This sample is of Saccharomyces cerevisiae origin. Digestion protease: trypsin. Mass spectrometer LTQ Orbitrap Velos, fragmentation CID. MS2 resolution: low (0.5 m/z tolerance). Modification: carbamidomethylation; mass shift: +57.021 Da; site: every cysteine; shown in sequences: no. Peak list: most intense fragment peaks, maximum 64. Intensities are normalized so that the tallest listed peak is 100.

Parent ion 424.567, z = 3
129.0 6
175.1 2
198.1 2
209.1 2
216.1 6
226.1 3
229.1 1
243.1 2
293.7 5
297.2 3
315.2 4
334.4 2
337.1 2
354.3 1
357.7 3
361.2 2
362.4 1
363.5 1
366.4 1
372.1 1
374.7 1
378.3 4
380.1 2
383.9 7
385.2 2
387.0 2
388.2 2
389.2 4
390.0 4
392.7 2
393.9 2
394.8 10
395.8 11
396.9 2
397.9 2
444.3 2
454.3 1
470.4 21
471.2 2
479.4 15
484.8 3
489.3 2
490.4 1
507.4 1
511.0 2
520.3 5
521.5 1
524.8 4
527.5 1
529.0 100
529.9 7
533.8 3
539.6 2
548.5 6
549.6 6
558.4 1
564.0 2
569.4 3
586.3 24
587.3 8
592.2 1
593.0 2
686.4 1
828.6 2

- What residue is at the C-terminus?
  It is arginine (R).

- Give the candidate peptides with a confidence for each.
  SKVENKPQWR
Confidence: 99%

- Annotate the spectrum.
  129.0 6 unknown
175.1 2 unknown
198.1 2 b2-H2O
209.1 2 unknown
216.1 6 b2
226.1 3 unknown
229.1 1 unknown
243.1 2 unknown
293.7 5 y4²⁺
297.2 3 b3-H2O
315.2 4 b3
334.4 2 unknown
337.1 2 unknown
354.3 1 unknown
357.7 3 y5²⁺
361.2 2 y2
362.4 1 unknown
363.5 1 unknown
366.4 1 unknown
372.1 1 unknown
374.7 1 unknown
378.3 4 unknown
380.1 2 unknown
383.9 7 unknown
385.2 2 unknown
387.0 2 unknown
388.2 2 unknown
389.2 4 unknown
390.0 4 unknown
392.7 2 unknown
393.9 2 unknown
394.8 10 unknown
395.8 11 y9³⁺
396.9 2 unknown
397.9 2 unknown
444.3 2 unknown
454.3 1 unknown
470.4 21 y7-H2O²⁺
471.2 2 unknown
479.4 15 y7²⁺
484.8 3 unknown
489.3 2 y3
490.4 1 unknown
507.4 1 unknown
511.0 2 unknown
520.3 5 unknown
521.5 1 unknown
524.8 4 unknown
527.5 1 unknown
529.0 100 y8²⁺
529.9 7 unknown
533.8 3 unknown
539.6 2 unknown
548.5 6 unknown
549.6 6 unknown
558.4 1 unknown
564.0 2 unknown
569.4 3 y4-NH3
586.3 24 y4
587.3 8 y4 M+1
592.2 1 unknown
593.0 2 unknown
686.4 1 unknown
828.6 2 unknown

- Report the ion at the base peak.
  The ion observed at m/z 529.0 is y8²⁺. It represents the last 8 residues (VENKPQWR), charge 2+.

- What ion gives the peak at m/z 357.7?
  Ion y5²⁺ is the peak at m/z 357.7: the last 5 residues (KPQWR), charge 2+.

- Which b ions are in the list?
  b2 and b3.